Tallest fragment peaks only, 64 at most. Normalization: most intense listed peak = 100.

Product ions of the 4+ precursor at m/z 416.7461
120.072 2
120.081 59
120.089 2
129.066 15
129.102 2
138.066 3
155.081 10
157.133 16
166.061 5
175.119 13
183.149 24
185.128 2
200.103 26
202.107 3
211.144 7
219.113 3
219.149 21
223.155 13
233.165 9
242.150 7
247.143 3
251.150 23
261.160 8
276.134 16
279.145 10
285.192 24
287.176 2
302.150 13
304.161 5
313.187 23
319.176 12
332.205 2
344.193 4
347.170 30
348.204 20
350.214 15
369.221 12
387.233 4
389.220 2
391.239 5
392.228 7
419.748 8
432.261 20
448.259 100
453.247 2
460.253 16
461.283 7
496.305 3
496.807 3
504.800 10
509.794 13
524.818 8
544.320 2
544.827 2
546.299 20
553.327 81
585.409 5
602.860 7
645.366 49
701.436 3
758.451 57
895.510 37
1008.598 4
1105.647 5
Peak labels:
* 120.081 = F immonium
* 129.066 = b(2)+
* 157.133 = internal AI-CO
* 175.119 = y(1)+
* 183.149 = internal PI-CO
* 185.128 = internal AI
* 200.103 = b(3)+
* 211.144 = internal PI
* 219.149 = internal FV-CO
* 223.155 = internal IH-CO
* 233.165 = internal IF-CO
* 242.150 = internal GAI
* 247.143 = internal FV
* 251.150 = internal IH
* 261.160 = internal IF
* 285.192 = a(4)+
* 304.161 = y(2)+
* 313.187 = b(4)+
* 348.204 = internal PIH
* 369.221 = y(8)+++
* 389.220 = internal GAIF
* 432.261 = a(5)+
* 448.259 = y(6)++
* 460.253 = b(5)+
* 461.283 = internal PIHL
* 504.800 = y(7)++
* 544.320 = y(8)-H2O++
* 546.299 = y(3)+
* 553.327 = y(8)++
* 602.860 = y(9)++
* 645.366 = y(4)+
* 758.451 = y(5)+
* 895.510 = y(6)+
* 1008.598 = y(7)+
* 1105.647 = y(8)+
Call: AGAIFVPIHLVK[+114.0429]ER (99%)
Modified residues: a diglycine remnant of ubiquitin on K12
Theoretical neutral mass: 1662.9570 Da
Mass error: -1.0 ppm
Intensity explained: 79%
Bond coverage: 12 of 13
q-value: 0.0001
Neutral mass: 1662.955 Da
Stretches of unproven order: A1-G2

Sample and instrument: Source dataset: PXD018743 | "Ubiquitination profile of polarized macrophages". The sample comes from Mus musculus. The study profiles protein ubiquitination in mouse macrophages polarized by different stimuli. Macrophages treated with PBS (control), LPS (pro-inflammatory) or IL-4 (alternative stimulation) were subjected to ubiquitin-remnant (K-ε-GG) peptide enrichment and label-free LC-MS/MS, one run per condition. Conditions of this sample: material: macrophages; treatment: vehicle (PBS); extract: K-ε-GG ubiquitin remnant peptide enrichment. The sample was digested using trypsin. Peptides were fragmented with HCD and the spectra were recorded on Q Exactive.